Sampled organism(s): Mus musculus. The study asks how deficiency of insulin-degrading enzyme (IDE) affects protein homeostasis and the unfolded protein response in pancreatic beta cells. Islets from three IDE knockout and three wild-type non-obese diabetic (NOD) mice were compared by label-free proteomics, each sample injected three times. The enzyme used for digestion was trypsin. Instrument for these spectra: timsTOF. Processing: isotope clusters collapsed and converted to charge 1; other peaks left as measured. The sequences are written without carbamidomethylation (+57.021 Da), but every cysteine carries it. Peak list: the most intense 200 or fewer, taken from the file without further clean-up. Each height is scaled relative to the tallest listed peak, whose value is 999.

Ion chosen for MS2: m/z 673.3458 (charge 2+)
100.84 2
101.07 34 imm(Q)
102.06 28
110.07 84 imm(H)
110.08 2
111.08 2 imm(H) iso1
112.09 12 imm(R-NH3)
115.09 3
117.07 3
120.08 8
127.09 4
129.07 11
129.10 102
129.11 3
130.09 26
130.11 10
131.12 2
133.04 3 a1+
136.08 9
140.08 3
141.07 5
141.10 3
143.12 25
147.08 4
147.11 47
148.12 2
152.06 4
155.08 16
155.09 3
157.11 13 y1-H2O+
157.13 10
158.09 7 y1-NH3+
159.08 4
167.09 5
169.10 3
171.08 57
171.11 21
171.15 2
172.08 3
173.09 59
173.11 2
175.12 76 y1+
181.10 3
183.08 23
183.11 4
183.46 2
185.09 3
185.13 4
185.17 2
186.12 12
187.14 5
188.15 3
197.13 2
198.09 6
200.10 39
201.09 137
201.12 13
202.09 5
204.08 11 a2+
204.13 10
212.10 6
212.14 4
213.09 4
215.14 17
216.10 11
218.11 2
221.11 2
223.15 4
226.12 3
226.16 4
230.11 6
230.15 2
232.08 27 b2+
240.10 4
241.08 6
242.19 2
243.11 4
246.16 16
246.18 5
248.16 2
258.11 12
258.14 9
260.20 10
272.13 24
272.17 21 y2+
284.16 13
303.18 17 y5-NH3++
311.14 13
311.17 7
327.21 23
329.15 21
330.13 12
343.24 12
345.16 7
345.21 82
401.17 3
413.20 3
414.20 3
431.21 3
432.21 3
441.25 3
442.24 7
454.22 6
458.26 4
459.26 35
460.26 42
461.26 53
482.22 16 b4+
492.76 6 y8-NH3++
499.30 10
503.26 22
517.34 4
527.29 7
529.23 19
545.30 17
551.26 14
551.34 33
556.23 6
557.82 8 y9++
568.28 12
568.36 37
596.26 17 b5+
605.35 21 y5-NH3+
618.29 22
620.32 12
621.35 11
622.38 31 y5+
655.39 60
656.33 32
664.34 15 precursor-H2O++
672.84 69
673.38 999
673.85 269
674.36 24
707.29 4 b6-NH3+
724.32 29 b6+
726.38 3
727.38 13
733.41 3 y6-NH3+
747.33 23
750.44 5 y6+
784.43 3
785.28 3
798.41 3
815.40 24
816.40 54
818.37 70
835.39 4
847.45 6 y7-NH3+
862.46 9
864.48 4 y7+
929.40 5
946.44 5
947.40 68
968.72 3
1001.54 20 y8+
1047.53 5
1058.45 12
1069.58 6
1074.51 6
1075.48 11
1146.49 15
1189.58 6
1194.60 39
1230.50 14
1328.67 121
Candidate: CALHNQPPRPR
Certainty: 99%
Taxon: Mus musculus
Neutral mass: 1344.677 Da
Peptide ends: one end was not made by the enzyme
Order not fixed by the main ion series: C1-A2, P7-R9